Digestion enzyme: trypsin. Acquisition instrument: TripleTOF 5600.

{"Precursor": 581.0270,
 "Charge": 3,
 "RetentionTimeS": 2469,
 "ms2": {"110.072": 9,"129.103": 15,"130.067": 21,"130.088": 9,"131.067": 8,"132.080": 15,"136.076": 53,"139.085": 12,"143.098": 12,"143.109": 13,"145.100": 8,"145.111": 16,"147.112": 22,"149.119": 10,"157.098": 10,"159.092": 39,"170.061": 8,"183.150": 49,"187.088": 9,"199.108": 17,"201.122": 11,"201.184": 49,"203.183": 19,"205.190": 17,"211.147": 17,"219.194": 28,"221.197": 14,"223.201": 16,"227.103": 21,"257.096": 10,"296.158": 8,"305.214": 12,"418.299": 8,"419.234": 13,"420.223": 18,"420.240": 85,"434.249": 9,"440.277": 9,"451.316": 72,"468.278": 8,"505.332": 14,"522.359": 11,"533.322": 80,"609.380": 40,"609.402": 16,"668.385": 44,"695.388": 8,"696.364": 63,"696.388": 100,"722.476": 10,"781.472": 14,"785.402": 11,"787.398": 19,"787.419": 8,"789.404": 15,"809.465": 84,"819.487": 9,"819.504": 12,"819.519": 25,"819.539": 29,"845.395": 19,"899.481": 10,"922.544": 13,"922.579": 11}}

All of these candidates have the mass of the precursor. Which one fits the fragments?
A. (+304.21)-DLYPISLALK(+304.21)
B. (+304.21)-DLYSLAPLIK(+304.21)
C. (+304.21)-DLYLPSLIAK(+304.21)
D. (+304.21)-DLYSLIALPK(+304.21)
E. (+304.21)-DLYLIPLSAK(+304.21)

(+304.21)-DLYLIPLSAK(+304.21), option E.

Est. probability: 0.99
Marked peaks: 451.316 [y1]; 522.359 [y2]; 609.380 [y3]; 722.476 [y4]; 819.519 [y5]; 420.240 [b1]; 533.322 [b2]; 696.388 [b3]; 809.465 [b4]; 922.544 [b5]; 505.332 [a2]; 668.385 [a3]; 781.472 [a4]; 201.122 [internal-LS]; 136.076 [immonium Y]; 305.214 [intact tag]